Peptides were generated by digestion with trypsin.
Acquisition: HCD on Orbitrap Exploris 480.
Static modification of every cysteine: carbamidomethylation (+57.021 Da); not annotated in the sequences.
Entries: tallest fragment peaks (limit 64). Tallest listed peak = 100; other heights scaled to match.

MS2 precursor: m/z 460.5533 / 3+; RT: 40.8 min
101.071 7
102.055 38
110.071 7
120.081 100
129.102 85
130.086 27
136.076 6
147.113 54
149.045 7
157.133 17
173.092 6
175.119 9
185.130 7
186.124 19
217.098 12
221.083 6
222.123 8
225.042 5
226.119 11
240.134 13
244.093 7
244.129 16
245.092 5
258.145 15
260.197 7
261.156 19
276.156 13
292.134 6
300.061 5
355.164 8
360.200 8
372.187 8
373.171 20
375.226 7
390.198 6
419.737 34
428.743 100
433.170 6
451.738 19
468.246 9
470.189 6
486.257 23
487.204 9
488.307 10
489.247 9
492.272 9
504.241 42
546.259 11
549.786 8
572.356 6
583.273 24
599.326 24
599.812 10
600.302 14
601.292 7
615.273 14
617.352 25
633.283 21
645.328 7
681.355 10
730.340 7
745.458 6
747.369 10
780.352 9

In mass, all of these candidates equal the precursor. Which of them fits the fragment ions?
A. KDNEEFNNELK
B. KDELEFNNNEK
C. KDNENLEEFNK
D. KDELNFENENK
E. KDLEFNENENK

D; KDELNFENENK. Tally of matched b and y ions: 3 for A, 7 for B, 4 for C, 11 for D and 8 for E.

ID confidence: 0.99
Fragment assignments: 102.06 immonium E | 120.08 immonium F | 129.10 y1-H2O | 130.09 y1-NH3 | 147.11 y1 | 226.12 b2-H2O | 244.09 int EN | 244.13 b2 | 261.16 y2 | 355.16 b3-H2O | 372.19 y3-H2O | 373.17 b3 | 390.20 y3 | 468.25 b4-H2O | 486.26 b4 | 504.24 y4 | 583.27 b5-NH3 | 600.30 b5 | 615.27 y5-H2O | 633.28 y5 | 730.34 b6-NH3 | 747.37 b6 | 780.35 y6